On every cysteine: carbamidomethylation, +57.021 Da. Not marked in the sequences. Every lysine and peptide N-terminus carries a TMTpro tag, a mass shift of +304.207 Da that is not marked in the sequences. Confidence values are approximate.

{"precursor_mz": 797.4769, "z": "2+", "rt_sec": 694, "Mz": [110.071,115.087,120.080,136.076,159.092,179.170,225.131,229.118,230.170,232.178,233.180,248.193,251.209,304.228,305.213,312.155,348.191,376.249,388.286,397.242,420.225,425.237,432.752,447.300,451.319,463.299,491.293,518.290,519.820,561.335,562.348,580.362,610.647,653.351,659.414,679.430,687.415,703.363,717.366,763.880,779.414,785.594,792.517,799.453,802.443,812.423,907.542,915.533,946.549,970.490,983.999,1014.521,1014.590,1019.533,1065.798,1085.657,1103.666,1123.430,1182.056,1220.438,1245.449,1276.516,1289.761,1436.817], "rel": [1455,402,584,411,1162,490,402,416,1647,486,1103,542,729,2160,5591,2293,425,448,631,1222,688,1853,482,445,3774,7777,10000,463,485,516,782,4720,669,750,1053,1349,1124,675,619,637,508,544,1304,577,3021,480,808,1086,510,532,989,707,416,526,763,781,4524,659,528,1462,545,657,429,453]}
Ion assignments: 451.32 -> y1+ | 580.36 -> y2+ | 679.43 -> y3+ | 792.52 -> y4+ | 907.54 -> y5+ | 1103.67 -> y7+ | 491.29 -> b1+ | 687.42 -> b3+ | 802.44 -> b4+ | 915.53 -> b5+ | 1014.59 -> b6+ | 562.35 -> y2-H2O+ | 1085.66 -> y7-H2O+ | 463.30 -> a1+ | 659.41 -> a3+ | 229.12 -> internal DL | 312.16 -> internal PVD | 425.24 -> internal PVDL | 653.35 -> internal PVDLVE | 159.09 -> immonium W | 305.21 -> whole tag
Match: WPVDLVEK - high
Formula: C63[13C]14H122N12[15N]4O19 | Precursor mass error: -1.9 ppm | Source protein: Glycogen phosphorylase, liver form (PYGL, P06737) | Precursor neutral mass: 1592.939 Da | Order taken from the database: P2-V3

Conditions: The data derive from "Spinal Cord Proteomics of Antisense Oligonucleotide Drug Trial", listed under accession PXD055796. The sample comes from Homo sapiens. Conditions of this sample: run type: fraction series; material: spinal cord tissue; extract: high-pH reversed-phase peptide fraction; fraction: 05. Cleavage enzyme: trypsin. The instrument was Orbitrap Astral, and the fragmentation method was HCD.